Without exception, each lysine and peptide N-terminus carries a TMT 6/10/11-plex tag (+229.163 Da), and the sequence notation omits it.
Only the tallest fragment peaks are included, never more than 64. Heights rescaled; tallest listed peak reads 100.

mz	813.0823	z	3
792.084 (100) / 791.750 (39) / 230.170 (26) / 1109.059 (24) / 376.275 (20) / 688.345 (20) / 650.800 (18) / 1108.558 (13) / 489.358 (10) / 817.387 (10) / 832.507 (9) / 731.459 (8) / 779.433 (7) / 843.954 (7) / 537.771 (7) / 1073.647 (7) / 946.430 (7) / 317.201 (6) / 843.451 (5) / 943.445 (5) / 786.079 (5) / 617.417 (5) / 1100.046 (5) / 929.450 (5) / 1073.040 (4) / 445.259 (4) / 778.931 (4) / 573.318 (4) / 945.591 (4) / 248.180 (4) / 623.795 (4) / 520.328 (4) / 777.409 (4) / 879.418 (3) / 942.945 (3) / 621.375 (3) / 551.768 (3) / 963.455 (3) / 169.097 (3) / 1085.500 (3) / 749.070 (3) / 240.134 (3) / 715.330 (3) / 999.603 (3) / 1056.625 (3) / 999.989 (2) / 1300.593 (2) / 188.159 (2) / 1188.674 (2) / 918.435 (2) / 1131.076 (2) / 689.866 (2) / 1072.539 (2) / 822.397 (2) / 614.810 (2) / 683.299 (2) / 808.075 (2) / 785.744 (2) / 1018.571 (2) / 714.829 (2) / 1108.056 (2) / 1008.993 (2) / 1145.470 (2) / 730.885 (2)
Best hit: SQQDEERM[+15.9949]DQLTNQLK
Probability: 99%
PTMs: oxidation on M8; Molecular formula: C94[13C]8H171N27[15N]2O37S; Intensity explained: 61%; Precursor neutral mass: 2436.225 Da
Assigned peaks: 230.17 intact tag | 317.20 b1 | 376.28 y1 | 445.26 b2 | 489.36 y2 | 551.77 b7^2 | 573.32 b3 | 617.42 y3 | 688.35 b4 | 731.46 y4 | 791.75 precursor-CH4SO^3 | 792.08 precursor-CH4SO^3 13C | 817.39 b5 | 832.51 y5 | 918.44 a6 | 945.59 y6 | 946.43 b6 | 1056.63 y7-NH3 | 1073.65 y7 | 1085.50 b7-NH3 | 1188.67 y8 | 1300.59 b9-CH4SO

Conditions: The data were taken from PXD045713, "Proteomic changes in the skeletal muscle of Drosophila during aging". Origin (species): Drosophila melanogaster. Experimental condition: run type: fraction series; strain: w1118; material: thorax (skeletal muscle), male; mixed conditions: age 1 week and 8 weeks; fraction: 3. The digesting enzyme was trypsin. Fragmentation: HCD; instrument: Orbitrap Fusion.